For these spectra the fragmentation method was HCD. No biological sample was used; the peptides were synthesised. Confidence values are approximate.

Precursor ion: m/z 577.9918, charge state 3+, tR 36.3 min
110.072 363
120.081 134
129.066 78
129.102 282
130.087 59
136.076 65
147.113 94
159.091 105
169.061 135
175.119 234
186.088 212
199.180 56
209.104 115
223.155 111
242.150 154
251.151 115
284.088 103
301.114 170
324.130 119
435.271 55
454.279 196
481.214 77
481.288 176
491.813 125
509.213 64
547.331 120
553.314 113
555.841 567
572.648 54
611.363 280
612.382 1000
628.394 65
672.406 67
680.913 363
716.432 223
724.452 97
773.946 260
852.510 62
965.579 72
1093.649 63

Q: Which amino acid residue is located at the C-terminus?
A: R = arginine.

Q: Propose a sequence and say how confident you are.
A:
* GQDAHLQLQLPRLSR, very strong, 99%

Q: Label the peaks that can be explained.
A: 110.072 (immonium H) | 169.061 (b2-NH3) | 175.119 (y1) | 186.088 (b2) | 209.104 (AH internal) | 223.155 (HL-CO internal) | 242.150 (LQ internal) | 251.151 (HL internal) | 284.088 (b3-NH3) | 301.114 (b3) | 324.130 (DAH internal) | 435.271 (y7 2+) | 454.279 (PRLS internal) | 481.214 (a5) | 491.813 (y8 2+) | 509.213 (b5) | 547.331 (y9-NH3 2+) | 555.841 (y9 2+) | 611.363 (y5-NH3) | 612.382 (y10 2+) | 628.394 (y5) | 672.406 (y11-NH3 2+) | 680.913 (y11 2+) | 716.432 (y12 2+) | 724.452 (y6-NH3) | 773.946 (y13 2+) | 852.510 (y7-NH3) | 1093.649 (y9-NH3)

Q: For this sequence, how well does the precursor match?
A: The error is -0.2 ppm relative to the theoretical m/z of 577.9919.

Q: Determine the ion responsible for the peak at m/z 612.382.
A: m/z 612.382: y10 2+, the last 10 residues (LQLQLPRLSR), charge 2+.

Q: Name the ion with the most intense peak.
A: The signal at m/z 612.382 corresponds to y10 2+, namely the last 10 residues (LQLQLPRLSR), charge 2+.